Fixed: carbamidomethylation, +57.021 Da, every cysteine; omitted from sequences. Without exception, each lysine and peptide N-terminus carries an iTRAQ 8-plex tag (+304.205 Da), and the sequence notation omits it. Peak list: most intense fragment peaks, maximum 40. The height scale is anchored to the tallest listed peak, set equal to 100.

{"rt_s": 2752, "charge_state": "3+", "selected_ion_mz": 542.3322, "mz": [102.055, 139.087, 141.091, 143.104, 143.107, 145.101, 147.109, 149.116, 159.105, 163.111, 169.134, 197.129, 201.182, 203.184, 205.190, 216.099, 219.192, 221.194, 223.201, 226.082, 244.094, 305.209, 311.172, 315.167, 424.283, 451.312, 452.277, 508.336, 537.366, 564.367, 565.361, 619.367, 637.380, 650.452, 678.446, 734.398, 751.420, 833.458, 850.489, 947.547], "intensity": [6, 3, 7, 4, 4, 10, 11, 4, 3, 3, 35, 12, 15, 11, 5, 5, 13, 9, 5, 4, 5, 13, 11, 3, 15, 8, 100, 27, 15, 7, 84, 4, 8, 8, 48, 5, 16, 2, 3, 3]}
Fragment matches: 451.312 (y1), 508.336 (y2), 637.380 (y3), 751.420 (y4), 850.489 (y5), 947.547 (y6), 452.277 (b1), 565.361 (b2), 678.446 (b3), 619.367 (y3-H2O), 734.398 (y4-NH3), 833.458 (y5-NH3), 424.283 (a1), 537.366 (a2), 650.452 (a3), 169.134 (internal PV-CO), 197.129 (internal PV), 216.099 (internal NE-CO), 226.082 (internal NE-H2O), 244.094 (internal NE), 311.172 (internal PVN), 102.055 (imm E), 305.209 (tag ion)
Top hit: FILPVNEGK
Estimated confidence: 99%
Theoretical neutral mass: 1623.9810 Da | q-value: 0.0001 | Taxon: Capra hircus

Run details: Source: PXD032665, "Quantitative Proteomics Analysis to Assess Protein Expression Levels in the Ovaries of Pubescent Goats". The sample analysed here came from Capra hircus. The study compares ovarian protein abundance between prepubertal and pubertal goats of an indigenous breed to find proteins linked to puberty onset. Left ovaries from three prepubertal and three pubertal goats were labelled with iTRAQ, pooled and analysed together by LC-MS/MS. The sample: strain: Anhui white goat; material: ovary; itraq mix: prepubertal and pubertal ovaries. Protease used: trypsin. Note that the instrument was Q Exactive HF.